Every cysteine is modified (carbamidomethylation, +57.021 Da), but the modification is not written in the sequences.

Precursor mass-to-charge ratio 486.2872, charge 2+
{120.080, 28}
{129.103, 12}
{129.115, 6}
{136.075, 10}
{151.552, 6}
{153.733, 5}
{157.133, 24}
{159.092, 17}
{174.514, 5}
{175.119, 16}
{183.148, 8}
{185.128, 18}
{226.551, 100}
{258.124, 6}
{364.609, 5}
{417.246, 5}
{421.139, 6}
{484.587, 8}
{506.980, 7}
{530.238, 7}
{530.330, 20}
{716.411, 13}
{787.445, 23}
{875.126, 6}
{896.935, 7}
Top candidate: ALAWLIER
Reliability: near certain
Close rivals: none found
Modified residues: none
Molecular formula: C46H74N12O11
Mass error: -0.2 ppm
Matched intensity: 39%
Bonds covered: 5 of 7
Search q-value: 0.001
Observed mass: 970.560 Da
Annotated peaks: 157.13: a(2), 787.45: y(6), 530.33: y(4), 185.13: b(2), 159.09: imm. W, 175.12: y(1), 716.41: y(5), 129.12: imm. R, 417.25: y(3)

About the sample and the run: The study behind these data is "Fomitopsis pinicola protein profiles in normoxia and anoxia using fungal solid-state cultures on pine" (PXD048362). Species: Fomitopsis pinicola. The proteins were cleaved with trypsin. Spectrometer: Orbitrap Exploris 480.